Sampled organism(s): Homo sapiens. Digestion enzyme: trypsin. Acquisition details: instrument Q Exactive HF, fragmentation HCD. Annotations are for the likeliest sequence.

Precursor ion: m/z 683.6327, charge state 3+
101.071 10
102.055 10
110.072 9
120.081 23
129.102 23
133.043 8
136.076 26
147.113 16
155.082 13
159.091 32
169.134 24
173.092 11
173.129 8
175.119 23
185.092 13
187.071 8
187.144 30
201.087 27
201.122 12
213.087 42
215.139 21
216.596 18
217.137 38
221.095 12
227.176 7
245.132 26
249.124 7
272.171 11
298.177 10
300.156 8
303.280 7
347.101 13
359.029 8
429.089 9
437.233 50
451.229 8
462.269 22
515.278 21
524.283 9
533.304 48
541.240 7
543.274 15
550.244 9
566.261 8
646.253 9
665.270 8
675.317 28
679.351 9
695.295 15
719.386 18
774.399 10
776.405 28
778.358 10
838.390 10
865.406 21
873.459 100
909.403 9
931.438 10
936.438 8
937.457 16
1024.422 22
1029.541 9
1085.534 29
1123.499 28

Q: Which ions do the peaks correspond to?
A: 175.12 y1 +R | 462.27 y4 +SIS | 533.30 y5 +A | 719.39 y6 +W | 776.41 y7 +G | 873.46 y8 +P | 437.23 y8²⁺ | 1085.53 y10 +PD | 543.27 y10²⁺ | 201.09 b2 +AE | 300.16 b3 +V | 646.25 b6 +C[Carbamidomethyl]AD | 173.09 a2 | 347.10 int. C[Carbamidomethyl]AD | 102.06 imm(E) | 133.04 imm(C(cam)) | 159.09 imm(W)

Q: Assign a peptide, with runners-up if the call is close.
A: AEVC[Carbamidomethyl]ADC[Carbamidomethyl]SAPDPGWASISR
Confidence: 99%
Further peaks fit a co-eluting peptide: IMVDMLDSDGSGK/2 at m/z 684.31, with 147.11 y1 | 245.13 b2 | 550.24 y6 | 665.27 y7 | 778.36 y8 | 909.40 y9 | 1024.42 y10 | 1123.50 y11